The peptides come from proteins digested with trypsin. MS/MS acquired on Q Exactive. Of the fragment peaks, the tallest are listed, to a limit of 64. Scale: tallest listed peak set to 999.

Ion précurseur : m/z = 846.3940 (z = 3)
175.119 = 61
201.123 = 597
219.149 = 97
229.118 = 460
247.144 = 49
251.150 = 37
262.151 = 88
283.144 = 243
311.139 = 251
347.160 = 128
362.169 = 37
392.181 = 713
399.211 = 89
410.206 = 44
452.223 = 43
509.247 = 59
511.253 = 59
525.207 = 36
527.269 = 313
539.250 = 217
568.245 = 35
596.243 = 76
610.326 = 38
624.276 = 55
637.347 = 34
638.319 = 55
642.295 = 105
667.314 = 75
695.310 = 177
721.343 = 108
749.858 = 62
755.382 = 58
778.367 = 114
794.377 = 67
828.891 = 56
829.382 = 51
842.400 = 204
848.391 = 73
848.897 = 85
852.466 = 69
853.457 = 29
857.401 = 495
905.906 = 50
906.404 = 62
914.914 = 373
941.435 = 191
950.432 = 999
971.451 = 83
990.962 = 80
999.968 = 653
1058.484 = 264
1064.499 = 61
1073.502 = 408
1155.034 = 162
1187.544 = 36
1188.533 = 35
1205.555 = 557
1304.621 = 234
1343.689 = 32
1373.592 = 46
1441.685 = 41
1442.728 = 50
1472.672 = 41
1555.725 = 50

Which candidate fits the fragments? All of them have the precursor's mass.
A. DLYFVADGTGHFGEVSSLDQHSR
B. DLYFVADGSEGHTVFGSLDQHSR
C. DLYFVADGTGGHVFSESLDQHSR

DLYFVADGTGGHVFSESLDQHSR, option C. How many b and y ions does each candidate match? 22 for A, 19 for B and 27 for C.

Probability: 0.99
Ions assigned: {"y1": 175.119, "a2": 201.123, "int(FV-CO)": 219.149, "b2": 229.118, "int(FV)": 247.144, "y2": 262.151, "int(YF-CO)": 283.144, "int(YF)": 311.139, "b3": 392.181, "y3": 399.211, "int(YFV)": 410.206, "a4": 511.253, "y4": 527.269, "b4": 539.250, "a5": 610.326, "b5": 638.319, "y5": 642.295, "y12²⁺": 721.343, "y13²⁺": 749.858, "y6": 755.382, "y14²⁺": 778.367, "y15²⁺": 828.891, "b16²⁺": 848.391, "b16²⁺ iso1": 848.897, "y16²⁺": 857.401, "y17-H2O²⁺": 905.906, "y17-NH3²⁺": 906.404, "y17²⁺": 914.914, "y18-H2O²⁺": 941.435, "y18²⁺": 950.432, "y8": 971.451, "y19-H2O²⁺": 990.962, "y19²⁺": 999.968, "y9": 1058.484, "y20-H2O²⁺": 1064.499, "y20²⁺": 1073.502, "y21²⁺": 1155.034, "y10-H2O": 1187.544, "y10-NH3": 1188.533, "y10": 1205.555, "y11": 1304.621, "y12": 1441.685, "y14": 1555.725}